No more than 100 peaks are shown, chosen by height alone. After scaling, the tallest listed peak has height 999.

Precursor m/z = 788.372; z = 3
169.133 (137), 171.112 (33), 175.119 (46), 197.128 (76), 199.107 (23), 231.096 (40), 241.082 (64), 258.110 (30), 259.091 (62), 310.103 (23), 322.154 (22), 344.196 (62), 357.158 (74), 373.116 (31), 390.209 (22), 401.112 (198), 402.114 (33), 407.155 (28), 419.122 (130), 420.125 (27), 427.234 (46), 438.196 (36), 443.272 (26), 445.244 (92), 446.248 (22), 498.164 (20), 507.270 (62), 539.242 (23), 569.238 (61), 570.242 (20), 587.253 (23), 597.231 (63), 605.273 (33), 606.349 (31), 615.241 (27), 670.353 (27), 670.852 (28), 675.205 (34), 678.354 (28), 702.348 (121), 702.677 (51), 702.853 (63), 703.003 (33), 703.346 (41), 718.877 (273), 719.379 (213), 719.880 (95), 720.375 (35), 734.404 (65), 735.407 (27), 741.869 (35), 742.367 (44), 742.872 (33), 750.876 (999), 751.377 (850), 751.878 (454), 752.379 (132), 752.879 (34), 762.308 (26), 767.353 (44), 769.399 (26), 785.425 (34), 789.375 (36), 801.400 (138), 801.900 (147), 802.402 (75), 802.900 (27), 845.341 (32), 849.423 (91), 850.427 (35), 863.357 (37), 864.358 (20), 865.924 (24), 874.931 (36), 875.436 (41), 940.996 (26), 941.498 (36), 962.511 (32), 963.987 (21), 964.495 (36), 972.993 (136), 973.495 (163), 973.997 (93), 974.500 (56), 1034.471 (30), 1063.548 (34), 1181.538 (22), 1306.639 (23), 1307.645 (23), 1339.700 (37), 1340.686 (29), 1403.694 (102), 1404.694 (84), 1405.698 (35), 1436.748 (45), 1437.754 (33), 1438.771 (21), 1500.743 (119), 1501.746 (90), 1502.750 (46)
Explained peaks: 169.133 PV-CO internal; 171.112 TP-CO internal; 197.128 PV internal; 199.107 TP internal; 231.096 a2; 241.082 b2-H2O; 259.091 b2; 344.196 PVF internal; 357.158 C(+57.02)PV internal; 401.112 b3-H2O; 402.114 b3-H2O+i; 419.122 b3; 420.125 b3+i; 438.196 PPGGE internal; 443.272 y4-CH4SO; 445.244 PVFT internal; 446.248 PVFT internal+i; 498.164 b4-H2O; 507.270 y4; 539.242 PPGGET internal; 597.231 b5-H2O; 615.241 b5; 670.353 y13-CH4SO(2+); 670.852 y13-CH4SO(2+)+i; 702.348 y13(2+); 702.853 y13(2+)+i; 718.877 y14-CH4SO(2+); 719.379 y14-CH4SO(2+)+i; 719.880 y14-CH4SO(2+)+2i; 720.375 y14-CH4SO(2+)+3i; 741.869 y14-H2O(2+); 742.367 y14-NH3(2+); 742.872 y14-NH3(2+)+i; 750.876 y14(2+); 751.377 y14(2+)+i; 751.878 y14(2+)+2i; 752.379 y14(2+)+3i; 762.308 b6; 769.399 y15-CH4SO(2+); 785.425 y7-CH4SO; 801.400 y15(2+); 801.900 y15(2+)+i; 802.402 y15(2+)+2i; 802.900 y15(2+)+3i; 845.341 b7-H2O; 849.423 y7; 850.427 y7+i; 863.357 b7; 864.358 b7+i; 865.924 y16-H2O(2+); 874.931 y16(2+); 875.436 y16(2+)+i; 940.996 y18-CH4SO(2+); 941.498 y18-CH4SO(2+)+i; 962.511 y8; 963.987 y18-H2O(2+); 964.495 y18-H2O(2+)+i; 972.993 y18(2+); 973.495 y18(2+)+i; 973.997 y18(2+)+2i; 974.500 y18(2+)+3i; 1063.548 y9; 1306.639 y12; 1307.645 y12+i; 1339.700 y13-CH4SO; 1403.694 y13; 1404.694 y13+i; 1405.698 y13+2i; 1436.748 y14-CH4SO; 1437.754 y14-CH4SO+i; 1500.743 y14; 1501.746 y14+i; 1502.750 y14+2i
Peptide: EEC(+57.02)PVFTPPGGETLDQVKM(+15.99)RG
Estimated confidence: 99%
Formula: C100H159N27O35S2; Cleavages seen: 11 of 20; Organism: Homo sapiens; Observed mass: 2362.094 Da; Order taken from the database: P4-V5, G10-E12, D15-V17, K18-G21

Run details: The biological material was derived from Homo sapiens. Sample details: run type: fraction series; strain: Jurkat; material: cell lysate; extract: ubiquitinated peptides (COFRADIC enrichment); method: Q Exactive. Tandem mass spectra were obtained by HCD.